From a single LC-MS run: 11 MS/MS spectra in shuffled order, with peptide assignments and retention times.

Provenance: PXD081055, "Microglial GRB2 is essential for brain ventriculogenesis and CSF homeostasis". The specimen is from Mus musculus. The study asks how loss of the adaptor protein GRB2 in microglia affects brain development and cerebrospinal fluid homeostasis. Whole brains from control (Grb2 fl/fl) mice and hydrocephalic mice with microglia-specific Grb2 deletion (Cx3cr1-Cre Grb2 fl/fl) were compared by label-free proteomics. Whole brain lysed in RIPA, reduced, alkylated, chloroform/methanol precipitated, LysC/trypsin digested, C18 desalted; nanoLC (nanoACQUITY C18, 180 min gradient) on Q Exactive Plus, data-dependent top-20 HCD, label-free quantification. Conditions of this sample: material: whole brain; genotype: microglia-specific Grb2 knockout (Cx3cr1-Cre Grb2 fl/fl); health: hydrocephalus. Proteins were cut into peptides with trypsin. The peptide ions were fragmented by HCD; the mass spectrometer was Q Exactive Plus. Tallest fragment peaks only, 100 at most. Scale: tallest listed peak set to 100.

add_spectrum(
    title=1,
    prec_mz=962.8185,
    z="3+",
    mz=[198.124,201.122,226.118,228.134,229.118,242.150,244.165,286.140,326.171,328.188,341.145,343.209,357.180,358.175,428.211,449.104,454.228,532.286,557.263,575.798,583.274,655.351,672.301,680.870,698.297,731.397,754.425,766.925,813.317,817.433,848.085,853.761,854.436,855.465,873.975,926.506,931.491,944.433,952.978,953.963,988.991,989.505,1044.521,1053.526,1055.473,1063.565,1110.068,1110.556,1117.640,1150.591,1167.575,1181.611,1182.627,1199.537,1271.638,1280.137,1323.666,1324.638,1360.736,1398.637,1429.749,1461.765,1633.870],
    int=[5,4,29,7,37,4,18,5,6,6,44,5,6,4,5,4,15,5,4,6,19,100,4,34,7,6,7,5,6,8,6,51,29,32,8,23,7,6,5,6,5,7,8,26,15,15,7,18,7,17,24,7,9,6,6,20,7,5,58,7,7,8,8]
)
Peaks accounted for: 343.21 y3 +PAR, 655.35 y6 +PQS, 754.43 y7 +V, 855.47 y8 +T, 926.51 y9 +A, 1063.57 y10 +H, 532.29 y10^2+, 1150.59 y11 +S, 575.80 y11^2+, 1360.74 y13 +PL, 680.87 y13^2+, 1461.77 y14 +T, 731.40 y14^2+, 766.93 y15^2+ +A, 1633.87 y16 +T, 817.43 y16^2+, 873.98 y17^2+ +L, 931.49 y18^2+ +D, 988.99 y19^2+ +D, 1053.53 y20^2+ +E, 1110.07 y21^2+ +L, 1167.58 y22^2+ +D, 1280.14 y24^2+ +PQ, 853.76 y24^3+, 229.12 b2 +ID, 328.19 b3 +V, 1044.52 y20-18^2+, 1271.64 y24-17^2+, 201.12 a2, 198.12 internal PQ-28, 226.12 internal PQ, 341.15 internal PQD, 454.23 internal PQDL, 583.27 internal PQDLE, 698.30 internal PQDLED
Ranked matches:
1) IDVPQDLEDDLTATPLSHATVPQSPAR (confidence 0.99)
Elution time: 132.7 minutes

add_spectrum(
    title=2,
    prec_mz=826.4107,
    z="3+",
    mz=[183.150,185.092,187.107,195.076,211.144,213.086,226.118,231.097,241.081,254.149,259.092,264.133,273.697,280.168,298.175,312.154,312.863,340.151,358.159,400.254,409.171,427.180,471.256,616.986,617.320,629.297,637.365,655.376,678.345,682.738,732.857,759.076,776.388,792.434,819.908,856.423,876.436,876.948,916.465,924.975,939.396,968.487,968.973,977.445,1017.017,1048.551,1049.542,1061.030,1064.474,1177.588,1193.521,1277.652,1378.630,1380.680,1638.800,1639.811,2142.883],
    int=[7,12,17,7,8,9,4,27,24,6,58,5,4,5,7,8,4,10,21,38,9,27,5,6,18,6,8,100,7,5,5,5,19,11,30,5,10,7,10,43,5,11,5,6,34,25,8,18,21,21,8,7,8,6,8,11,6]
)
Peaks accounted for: 655.38 y7, 792.43 y8 +H, 1048.55 y11 +GAQ, 1177.59 y12 +E, 776.39 y16^2+, 1638.80 y17 +S, 819.91 y17^2+, 876.44 y18^2+ +L, 924.98 y19^2+ +P, 968.49 y20^2+ +S, 1017.02 y21^2+ +P, 259.09 b2 +EE, 358.16 b3 +V, 187.11 y4-17^2+, 637.37 y7-18, 916.47 y19-17^2+, 241.08 b2-18, 340.15 b3-18, 427.18 b4-18, 231.10 a2, 183.15 internal PL-28, 185.09 internal SP, 211.14 internal PL, 298.18 internal SPL, 1639.81 y17 13C
Ranked matches:
1) EEVSPSPLSSSTVEGAQHPPAAATK (confidence 0.99)
Apparently also in the isolation window: QDHPSSMGVYGQESGGFSGPGENR/3 at m/z 827.36, with 629.30 y6, 939.40 b9, 977.45 y10, 1064.47 y11, 1193.52 y12
Elution time: 65.4 minutes

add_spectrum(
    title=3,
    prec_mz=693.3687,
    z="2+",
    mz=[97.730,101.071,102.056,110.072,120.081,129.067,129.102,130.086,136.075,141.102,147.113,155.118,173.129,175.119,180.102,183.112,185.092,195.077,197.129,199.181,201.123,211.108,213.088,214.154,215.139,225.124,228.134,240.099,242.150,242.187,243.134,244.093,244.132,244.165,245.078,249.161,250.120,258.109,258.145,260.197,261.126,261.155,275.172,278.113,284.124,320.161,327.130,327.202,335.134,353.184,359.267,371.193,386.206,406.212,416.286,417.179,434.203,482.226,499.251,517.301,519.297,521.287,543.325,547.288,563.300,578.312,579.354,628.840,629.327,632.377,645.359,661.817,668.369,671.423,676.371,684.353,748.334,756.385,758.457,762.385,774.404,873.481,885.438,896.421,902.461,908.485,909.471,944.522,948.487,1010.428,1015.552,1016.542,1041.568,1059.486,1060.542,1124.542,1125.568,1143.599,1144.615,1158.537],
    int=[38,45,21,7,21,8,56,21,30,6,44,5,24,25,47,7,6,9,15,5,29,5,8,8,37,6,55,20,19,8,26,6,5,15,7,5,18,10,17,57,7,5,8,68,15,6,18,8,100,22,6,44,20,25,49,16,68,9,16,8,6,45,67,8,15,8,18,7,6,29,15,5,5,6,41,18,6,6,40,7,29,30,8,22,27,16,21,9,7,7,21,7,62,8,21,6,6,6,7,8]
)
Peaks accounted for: 147.11 y1 +K, 275.17 y2 +Q, 517.30 y4 +LE, 645.36 y5 +Q, 774.40 y6 +E, 902.46 y7 +Q, 1015.55 y8 +L, 1143.60 y9 +Q, 243.13 b2 +IE, 371.19 b3 +Q, 129.10 y1-18, 130.09 y1-17, 258.15 y2-17, 386.21 y3-18, 756.39 y6-18, 885.44 y7-17, 563.30 y9-18^2+, 225.12 b2-18, 353.18 b3-18, 215.14 a2, 684.35 prec-18^2+, 499.25 internal EQLQ, 101.07 imm. Q, 102.06 imm. E
Ranked matches:
1) IEQLQEQLEQK (confidence 0.99)
Elution time: 58.9 minutes

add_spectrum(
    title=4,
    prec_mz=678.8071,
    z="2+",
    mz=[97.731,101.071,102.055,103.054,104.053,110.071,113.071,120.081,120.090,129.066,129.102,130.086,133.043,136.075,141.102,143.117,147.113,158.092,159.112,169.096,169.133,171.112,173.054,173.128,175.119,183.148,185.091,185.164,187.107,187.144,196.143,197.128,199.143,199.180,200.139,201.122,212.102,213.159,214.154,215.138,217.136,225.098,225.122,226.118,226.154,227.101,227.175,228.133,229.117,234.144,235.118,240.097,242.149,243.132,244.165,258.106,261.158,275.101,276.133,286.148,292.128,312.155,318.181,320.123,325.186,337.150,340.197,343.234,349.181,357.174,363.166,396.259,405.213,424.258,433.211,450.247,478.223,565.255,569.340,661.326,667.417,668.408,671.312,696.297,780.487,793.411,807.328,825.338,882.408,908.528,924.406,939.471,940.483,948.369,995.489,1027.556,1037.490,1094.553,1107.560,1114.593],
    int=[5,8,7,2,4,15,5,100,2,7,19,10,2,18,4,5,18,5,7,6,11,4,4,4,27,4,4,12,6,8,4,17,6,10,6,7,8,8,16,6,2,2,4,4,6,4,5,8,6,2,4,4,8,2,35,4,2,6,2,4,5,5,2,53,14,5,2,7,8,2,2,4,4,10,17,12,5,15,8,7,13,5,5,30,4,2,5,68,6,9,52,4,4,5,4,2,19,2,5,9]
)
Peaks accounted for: 175.12 y1 +R, 349.18 y3 +SS, 478.22 y4 +E, 565.26 y5 +S, 696.30 y6 +M, 825.34 y7 +E, 924.41 y8 +V, 1037.49 y9 +L, 173.05 b2 +DG, 320.12 b3 +F, 433.21 b4 +L, 158.09 y1-17, 807.33 y7-18, 292.13 a3, 405.21 a4, 185.16 internal LV-28, 201.12 internal VE-28, 213.16 internal LV, 229.12 internal VE, 261.16 internal FL, 318.18 internal GFL, 102.06 imm. E, 104.05 imm. M, 120.08 imm. F
Ranked matches:
1) DGFLVEMSESSR (confidence 0.99)
Elution time: 94.8 minutes

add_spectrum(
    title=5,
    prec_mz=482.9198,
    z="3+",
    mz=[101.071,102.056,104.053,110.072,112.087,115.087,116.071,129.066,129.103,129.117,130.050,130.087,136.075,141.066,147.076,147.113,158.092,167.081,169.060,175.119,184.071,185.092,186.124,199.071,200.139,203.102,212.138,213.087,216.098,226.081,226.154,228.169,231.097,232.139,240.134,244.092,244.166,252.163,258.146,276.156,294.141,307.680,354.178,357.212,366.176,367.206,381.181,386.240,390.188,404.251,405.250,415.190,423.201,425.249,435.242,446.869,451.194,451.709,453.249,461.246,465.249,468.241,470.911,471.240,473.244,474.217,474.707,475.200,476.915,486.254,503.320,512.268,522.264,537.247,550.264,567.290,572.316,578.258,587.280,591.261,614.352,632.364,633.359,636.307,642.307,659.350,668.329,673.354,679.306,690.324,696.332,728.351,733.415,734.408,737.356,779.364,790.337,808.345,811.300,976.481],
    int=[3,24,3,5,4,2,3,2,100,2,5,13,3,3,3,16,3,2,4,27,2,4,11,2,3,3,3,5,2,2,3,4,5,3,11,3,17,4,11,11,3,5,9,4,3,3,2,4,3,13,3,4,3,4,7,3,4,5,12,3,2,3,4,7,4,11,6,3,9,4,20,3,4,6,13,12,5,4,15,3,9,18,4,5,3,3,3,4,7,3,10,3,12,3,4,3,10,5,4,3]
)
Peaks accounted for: 147.11 y1 +K, 276.16 y2 +E, 404.25 y3 +K, 503.32 y4 +V, 252.16 y4^2+, 632.36 y5 +E, 733.42 y6 +T, 367.21 y6^2+, 976.48 y8 +NE, 659.35 y12^2+, 244.09 b3 +EGG, 522.26 b10^2+, 129.10 y1-18, 130.09 y1-17, 258.15 y2-18, 386.24 y3-18, 614.35 y5-18, 307.68 y5-18^2+, 169.06 b2-18, 226.08 b3-18, 354.18 b4-18, 453.25 b5-18, 567.29 b6-18, 696.33 b7-18, 642.31 b12-17^2+, 102.06 a1, 216.10 a3, 476.92 prec-18^3+, 357.21 internal EVK, 486.25 internal EVKE
Ranked matches:
1) EGGKVNETEVKEK (confidence 0.99)
Elution time: 17.7 minutes

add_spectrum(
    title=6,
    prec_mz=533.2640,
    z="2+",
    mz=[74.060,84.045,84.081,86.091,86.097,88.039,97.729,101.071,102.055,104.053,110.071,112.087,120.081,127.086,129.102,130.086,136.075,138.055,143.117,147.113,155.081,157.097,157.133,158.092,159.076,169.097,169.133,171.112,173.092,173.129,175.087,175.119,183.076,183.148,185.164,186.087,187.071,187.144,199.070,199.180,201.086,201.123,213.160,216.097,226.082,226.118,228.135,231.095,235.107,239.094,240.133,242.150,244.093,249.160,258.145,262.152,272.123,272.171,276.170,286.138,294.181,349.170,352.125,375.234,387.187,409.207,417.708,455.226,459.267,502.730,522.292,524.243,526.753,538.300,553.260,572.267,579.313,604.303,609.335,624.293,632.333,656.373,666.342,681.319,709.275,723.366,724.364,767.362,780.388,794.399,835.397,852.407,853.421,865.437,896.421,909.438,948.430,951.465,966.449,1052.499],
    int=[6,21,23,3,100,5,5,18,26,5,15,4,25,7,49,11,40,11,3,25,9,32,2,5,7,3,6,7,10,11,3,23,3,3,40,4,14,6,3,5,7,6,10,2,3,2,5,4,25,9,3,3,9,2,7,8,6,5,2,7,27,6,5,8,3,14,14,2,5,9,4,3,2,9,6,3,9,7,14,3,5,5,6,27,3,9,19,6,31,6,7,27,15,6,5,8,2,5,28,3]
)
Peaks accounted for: 147.11 y1 +K, 294.18 y2 +F, 409.21 y3 +D, 522.29 y4 +I, 579.31 y5 +G, 666.34 y6 +S, 723.37 y7 +G, 780.39 y8 +G, 909.44 y9 +E, 966.45 y10 +G, 157.10 b2 +VG, 286.14 b3 +E, 130.09 y1-17, 276.17 y2-18, 129.10 a2, 258.15 a3, 226.08 internal GEG-18, 244.09 internal GEG, 84.05 imm. E-18, 84.08 imm. K-17, 86.10 imm. L/I, 88.04 imm. D, 102.06 imm. E, 120.08 imm. F
Ranked matches:
1) VGEGGSGIDFK (confidence 0.99)
Elution time: 49.1 minutes

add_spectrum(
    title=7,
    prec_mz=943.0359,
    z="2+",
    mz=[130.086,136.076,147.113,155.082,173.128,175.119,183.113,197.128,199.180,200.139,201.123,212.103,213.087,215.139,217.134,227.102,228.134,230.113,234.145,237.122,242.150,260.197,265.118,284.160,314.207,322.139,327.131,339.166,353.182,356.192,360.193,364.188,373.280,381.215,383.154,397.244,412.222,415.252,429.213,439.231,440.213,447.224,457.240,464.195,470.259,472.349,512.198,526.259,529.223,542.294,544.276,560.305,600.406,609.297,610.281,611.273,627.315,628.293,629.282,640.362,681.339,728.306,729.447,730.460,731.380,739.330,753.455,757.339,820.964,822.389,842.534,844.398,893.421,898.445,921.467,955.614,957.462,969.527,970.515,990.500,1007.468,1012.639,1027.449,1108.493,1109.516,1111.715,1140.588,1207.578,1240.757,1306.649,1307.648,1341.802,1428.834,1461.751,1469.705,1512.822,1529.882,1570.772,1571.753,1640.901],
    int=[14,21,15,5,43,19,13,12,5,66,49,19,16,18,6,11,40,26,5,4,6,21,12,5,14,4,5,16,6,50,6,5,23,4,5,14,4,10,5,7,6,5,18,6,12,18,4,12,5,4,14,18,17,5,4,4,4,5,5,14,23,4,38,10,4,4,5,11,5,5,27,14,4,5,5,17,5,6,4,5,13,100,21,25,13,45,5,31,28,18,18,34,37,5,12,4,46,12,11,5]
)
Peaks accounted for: 147.11 y1 +K, 260.20 y2 +L, 373.28 y3 +L, 472.35 y4 +V, 600.41 y5 +Q, 729.45 y6 +E, 842.53 y7 +I, 955.61 y8 +L, 1012.64 y9 +G, 1111.72 y10 +V, 1240.76 y11 +E, 1341.80 y12 +T, 1428.83 y13 +S, 1529.88 y14 +T, 228.13 b2 +NL, 356.19 b3 +Q, 457.24 b4 +T, 544.28 b5 +S, 130.09 y1-17, 1640.90 y15-17, 820.96 y15-17^2+, 339.17 b3-17, 439.23 b4-18, 440.21 b4-17, 526.26 b5-18, 627.32 b6-18, 628.29 b6-17, 757.34 b7-17, 200.14 a2, 212.10 internal QT-18, 230.11 internal QT, 242.15 internal LQ, 470.26 internal IEQV
Ranked matches:
1) NLQTSTEVGLIEQVLLK (confidence 0.99)
Elution time: 158.4 minutes

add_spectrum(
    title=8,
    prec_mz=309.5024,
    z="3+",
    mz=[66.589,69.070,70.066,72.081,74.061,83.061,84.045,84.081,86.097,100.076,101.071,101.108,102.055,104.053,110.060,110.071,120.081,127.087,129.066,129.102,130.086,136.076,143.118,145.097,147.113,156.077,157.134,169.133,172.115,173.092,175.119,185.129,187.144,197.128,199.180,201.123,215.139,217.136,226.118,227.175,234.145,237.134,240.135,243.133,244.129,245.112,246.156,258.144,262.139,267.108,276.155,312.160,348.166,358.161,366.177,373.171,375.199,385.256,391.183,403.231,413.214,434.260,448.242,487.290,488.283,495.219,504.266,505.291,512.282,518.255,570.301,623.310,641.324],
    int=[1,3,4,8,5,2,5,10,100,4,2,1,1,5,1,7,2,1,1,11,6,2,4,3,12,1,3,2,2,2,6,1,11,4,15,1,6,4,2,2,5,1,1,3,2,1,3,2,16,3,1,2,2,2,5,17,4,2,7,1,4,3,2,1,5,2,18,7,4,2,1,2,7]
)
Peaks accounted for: 147.11 y1 +K, 74.06 y1^2+, 276.16 y2 +E, 413.21 y3 +H, 512.28 y4 +V, 641.32 y5 +E, 173.09 b2 +AT, 129.10 y1-18, 130.09 y1-17, 258.14 y2-18, 623.31 y5-18, 312.16 y5-18^2+, 145.10 a2, 187.14 internal TI-28, 197.13 internal TI-18, 215.14 internal TI, 237.13 internal VH, 243.13 internal IE, 267.11 internal HE, 348.17 internal EVH-18, 366.18 internal EVH, 495.22 internal EVHE, 72.08 imm. V, 84.05 imm. E-18, 84.08 imm. K-17, 86.10 imm. L/I, 101.11 imm. K, 102.06 imm. E, 110.07 imm. H
Ranked matches:
1) ATIEVHEK (confidence 0.99)
Elution time: 21.3 minutes

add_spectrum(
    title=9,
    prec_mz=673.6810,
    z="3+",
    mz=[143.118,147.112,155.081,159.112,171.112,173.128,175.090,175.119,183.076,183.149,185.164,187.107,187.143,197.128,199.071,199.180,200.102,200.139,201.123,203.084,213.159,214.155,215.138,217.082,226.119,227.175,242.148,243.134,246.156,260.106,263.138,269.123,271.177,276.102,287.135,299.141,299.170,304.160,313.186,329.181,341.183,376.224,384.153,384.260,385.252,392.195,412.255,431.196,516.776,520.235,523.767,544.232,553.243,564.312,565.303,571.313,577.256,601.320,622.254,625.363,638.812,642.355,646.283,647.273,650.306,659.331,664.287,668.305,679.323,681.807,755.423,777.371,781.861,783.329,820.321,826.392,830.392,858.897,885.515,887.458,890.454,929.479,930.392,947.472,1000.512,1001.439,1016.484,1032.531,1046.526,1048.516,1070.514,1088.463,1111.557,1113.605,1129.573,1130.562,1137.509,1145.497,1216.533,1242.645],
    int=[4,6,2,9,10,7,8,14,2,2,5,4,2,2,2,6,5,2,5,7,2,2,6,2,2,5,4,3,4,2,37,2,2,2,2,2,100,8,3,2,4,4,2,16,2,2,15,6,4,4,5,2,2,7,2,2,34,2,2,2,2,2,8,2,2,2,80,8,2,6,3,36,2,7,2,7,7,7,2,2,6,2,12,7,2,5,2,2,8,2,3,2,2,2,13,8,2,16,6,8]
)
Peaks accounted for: 175.12 y1 +R, 304.16 y2 +E, 520.24 y4 +SE, 577.26 y5 +G, 664.29 y6 +S, 777.37 y7 +L, 890.45 y8 +L, 947.47 y9 +G, 1048.52 y10 +T, 200.14 b2 +AK, 329.18 b3 +E, 755.42 b7, 1129.57 b11, 1242.65 b12 +L, 287.14 y2-17, 646.28 y6-18, 1111.56 b11-18
Ranked matches:
1) AKEALELTDTGLLSGSEER (confidence 0.99)
Elution time: 94.4 minutes

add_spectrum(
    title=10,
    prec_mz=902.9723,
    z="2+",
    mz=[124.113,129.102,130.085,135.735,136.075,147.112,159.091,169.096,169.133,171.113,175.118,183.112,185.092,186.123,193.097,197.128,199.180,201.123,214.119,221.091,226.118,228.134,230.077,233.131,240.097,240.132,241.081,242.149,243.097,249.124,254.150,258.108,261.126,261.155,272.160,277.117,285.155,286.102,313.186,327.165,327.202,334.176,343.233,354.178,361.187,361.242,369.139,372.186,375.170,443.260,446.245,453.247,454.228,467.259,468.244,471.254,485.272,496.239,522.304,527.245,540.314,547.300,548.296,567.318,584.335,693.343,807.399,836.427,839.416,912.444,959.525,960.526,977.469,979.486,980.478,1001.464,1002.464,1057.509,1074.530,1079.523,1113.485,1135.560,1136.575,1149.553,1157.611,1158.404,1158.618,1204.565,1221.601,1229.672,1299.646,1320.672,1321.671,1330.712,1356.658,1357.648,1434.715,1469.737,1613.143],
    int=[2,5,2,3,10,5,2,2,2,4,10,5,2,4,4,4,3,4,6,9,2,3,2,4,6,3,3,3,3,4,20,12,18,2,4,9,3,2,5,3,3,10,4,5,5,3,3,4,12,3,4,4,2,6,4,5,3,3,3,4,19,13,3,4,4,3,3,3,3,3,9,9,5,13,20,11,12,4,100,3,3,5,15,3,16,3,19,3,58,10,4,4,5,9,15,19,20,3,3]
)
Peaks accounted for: 175.12 y1 +R, 547.30 y4 +PFQ, 977.47 y8, 1074.53 y9 +P, 1221.60 y10 +F, 1320.67 y11 +V, 1434.72 y12 +N, 201.12 b2 +IS, 272.16 b3 +A, 485.27 b5 +VN, 584.34 b6 +V, 1057.51 y9-17, 1204.57 y10-17, 183.11 b2-18, 254.15 b3-18, 467.26 b5-18, 468.24 b5-17, 567.32 b6-17, 285.16 internal AVN, 313.19 internal VNV, 327.17 internal TQP, 361.19 internal NVF, 372.19 internal SAVN, 1321.67 y11 13C
Ranked matches:
1) ISAVNVFPSNTQPFQR (confidence 0.99)
Elution time: 102.1 minutes

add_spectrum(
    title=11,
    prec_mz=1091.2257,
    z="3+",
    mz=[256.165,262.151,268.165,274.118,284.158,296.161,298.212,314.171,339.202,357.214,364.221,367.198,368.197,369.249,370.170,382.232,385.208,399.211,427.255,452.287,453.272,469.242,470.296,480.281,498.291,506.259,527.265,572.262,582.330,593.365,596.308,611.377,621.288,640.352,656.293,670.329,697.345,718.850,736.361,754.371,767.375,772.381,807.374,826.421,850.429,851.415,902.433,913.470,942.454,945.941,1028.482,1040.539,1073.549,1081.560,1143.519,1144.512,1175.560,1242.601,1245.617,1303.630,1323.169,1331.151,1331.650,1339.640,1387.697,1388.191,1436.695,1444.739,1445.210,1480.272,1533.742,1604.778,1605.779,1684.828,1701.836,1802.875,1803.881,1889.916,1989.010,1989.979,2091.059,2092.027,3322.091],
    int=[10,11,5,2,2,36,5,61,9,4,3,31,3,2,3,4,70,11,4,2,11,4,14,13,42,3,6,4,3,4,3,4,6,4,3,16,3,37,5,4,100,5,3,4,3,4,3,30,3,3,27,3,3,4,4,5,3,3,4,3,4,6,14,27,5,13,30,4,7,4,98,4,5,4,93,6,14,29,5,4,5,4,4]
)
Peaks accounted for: 262.15 y2 +SR, 399.21 y3 +H, 527.27 y4 +Q, 640.35 y5 +L, 826.42 y6 +W, 913.47 y7 +S, 1028.48 y8 +D, 1143.52 y9 +D, 572.26 y9^2+, 1242.60 y10 +V, 1339.64 y11 +P, 670.33 y11^2+, 1436.70 y12 +P, 718.85 y12^2+, 1533.74 y13 +P, 767.38 y13^2+, 1604.78 y14 +A, 1701.84 y15 +P, 851.42 y15^2+, 1802.88 y16 +T, 1889.92 y17 +S, 1331.15 y25^2+, 1387.70 y26^2+ +I, 314.17 b3 +EAL, 385.21 b4 +A, 498.29 b5 +I, 611.38 b6 +I, 296.16 b3-18, 367.20 b4-18, 480.28 b5-18, 593.37 b6-18, 357.21 a4, 470.30 a5, 256.17 internal ALA, 274.12 internal SW, 298.21 internal LAI, 369.25 internal ALAI, 506.26 internal PPPVD, 621.29 internal PPPVDD, 1331.65 y25^2+ 13C, 1388.19 y26^2+ 13C, 1605.78 y14 13C
Ranked matches:
1) EALAIIGDINTATVSTPAPPPVDDSWLQHSR (confidence 0.99)
Elution time: 145.7 minutes